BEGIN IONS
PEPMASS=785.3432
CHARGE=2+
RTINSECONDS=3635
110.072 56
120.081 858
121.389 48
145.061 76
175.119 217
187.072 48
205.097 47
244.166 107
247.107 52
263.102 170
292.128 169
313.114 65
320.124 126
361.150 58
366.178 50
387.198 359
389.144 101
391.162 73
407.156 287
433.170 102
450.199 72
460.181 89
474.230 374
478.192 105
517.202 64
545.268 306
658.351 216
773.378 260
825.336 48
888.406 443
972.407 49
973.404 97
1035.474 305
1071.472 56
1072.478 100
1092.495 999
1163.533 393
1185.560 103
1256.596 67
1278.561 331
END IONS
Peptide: SGFDAGFDDLASPDR
Posterior probability: 99%
Modifications: none
Monoisotopic mass: 1568.6743 Da
Matched intensity: 86%
From protein: Cell division protein FtsZ (ftsZ, A1BAK7)
Residues: 514-528
Neutral mass: 1568.672 Da
Stretches of unproven order: S1-G2, P13-D14
Peak assignments:
immonium F	120.081
b2	145.061
y1	175.119
internal DA	187.072
internal GF	205.097
internal FD	263.102
b3	292.128
internal GFD	320.124
y3	387.198
b4-H2O	389.144
internal GFDA	391.162
b4	407.156
a5	450.199
b5-H2O	460.181
y4	474.230
b5	478.192
b6-H2O	517.202
y5	545.268
y6	658.351
y7	773.378
y8	888.406
y9	1035.474
y10	1092.495
y11	1163.533
y12	1278.561

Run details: The sample originates from Paracoccus denitrificans SD1. Sample conditions: material: cells. The proteins were cleaved with trypsin. Mass spectrometer: Orbitrap Exploris 480. Fragmentation method: HCD.